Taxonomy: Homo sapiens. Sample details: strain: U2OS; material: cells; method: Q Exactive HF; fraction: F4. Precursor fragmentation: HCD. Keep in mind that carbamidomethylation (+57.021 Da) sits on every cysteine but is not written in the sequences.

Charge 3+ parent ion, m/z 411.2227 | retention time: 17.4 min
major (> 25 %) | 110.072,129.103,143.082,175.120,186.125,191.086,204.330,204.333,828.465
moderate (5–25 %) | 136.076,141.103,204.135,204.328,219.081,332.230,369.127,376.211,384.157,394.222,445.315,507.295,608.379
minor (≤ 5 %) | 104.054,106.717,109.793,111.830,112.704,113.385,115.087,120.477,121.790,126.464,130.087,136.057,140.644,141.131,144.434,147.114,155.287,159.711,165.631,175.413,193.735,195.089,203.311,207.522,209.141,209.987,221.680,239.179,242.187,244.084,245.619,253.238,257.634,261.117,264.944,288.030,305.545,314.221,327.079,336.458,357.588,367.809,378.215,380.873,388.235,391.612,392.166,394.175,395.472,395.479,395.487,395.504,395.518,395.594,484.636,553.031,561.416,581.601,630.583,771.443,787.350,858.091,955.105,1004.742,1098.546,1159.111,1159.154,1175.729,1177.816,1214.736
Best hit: SMGKGYYLKGK (confidence 99%)
Chemical formula: C56H90N14O15S
Calculated mass: 1230.6431 Da
Error: +2.6 ppm
Share of listed intensity explained: 43%
Cleavages seen: 8 of 10
Source protein: Retroviral-like aspartic protease 1 (ASPRV1, Q53RT3)
Organism: Homo sapiens
Order not shown by the fragments: S1-M2, G3-K4
Fragment matches:
mz,ion
147.11,y1
204.14,y2
332.23,y3
445.32,y4
608.38,y5
771.44,y6
828.47,y7
507.30,y9 2+
219.08,b2
787.35,b7
394.18,b7 2+
129.10,y1-H2O
130.09,y1-NH3
186.13,y2-H2O
314.22,y3-H2O
191.09,a2
384.16,GYY internal
104.05,immonium M
136.08,immonium Y